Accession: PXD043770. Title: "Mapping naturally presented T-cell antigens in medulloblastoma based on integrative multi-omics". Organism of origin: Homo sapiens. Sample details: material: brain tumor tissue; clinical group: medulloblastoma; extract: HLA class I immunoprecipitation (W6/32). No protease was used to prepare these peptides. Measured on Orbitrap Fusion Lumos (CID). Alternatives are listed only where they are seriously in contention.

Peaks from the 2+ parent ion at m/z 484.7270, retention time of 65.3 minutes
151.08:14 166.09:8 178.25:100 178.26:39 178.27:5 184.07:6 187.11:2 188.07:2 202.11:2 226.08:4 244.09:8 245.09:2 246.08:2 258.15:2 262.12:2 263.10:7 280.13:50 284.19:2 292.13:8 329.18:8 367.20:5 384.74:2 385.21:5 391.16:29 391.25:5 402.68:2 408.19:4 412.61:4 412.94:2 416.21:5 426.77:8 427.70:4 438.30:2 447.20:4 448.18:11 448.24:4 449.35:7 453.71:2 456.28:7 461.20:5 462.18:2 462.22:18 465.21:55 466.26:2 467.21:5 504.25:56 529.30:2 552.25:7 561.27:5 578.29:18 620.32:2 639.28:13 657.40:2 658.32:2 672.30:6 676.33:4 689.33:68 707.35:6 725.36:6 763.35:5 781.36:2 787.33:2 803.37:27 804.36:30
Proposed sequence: NEFLGQNF
Est. probability: 99%
Modifications: none
Elemental formula: C44H61N11O14
Calculated monoisotopic mass: 967.4399 Da
Precursor mass error: -0.5 ppm
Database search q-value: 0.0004
Protein: Broad substrate specificity ATP-binding cassette transporter ABCG2 (ABCG2, Q9UNQ0)
Residues: 584-591
Organism: Homo sapiens
Precursor neutral mass: 967.439 Da
Matched peaks: 166.09 (y1) | 226.08 (b2-H2O) | 244.09 (b2) | 262.12 (y2-H2O) | 263.10 (y2-NH3) | 280.13 (y2) | 391.16 (b3) | 408.19 (y3) | 447.20 (y4-H2O) | 448.18 (y4-NH3) | 465.21 (y4) | 504.25 (b4) | 561.27 (b5) | 578.29 (y5) | 672.30 (b6-NH3) | 689.33 (b6) | 725.36 (y6) | 803.37 (b7)
Further peaks fit a co-eluting peptide: SVAASLM[+15.9949]SW (2+, m/z 484.23): 187.11 (b2) | 258.15 (b3) | 292.13 (y2) | 329.18 (b4) | 416.21 (b5) | 529.30 (b6) | 552.25 (y4) | 639.28 (y5) | 676.33 (b7) | 781.36 (y7)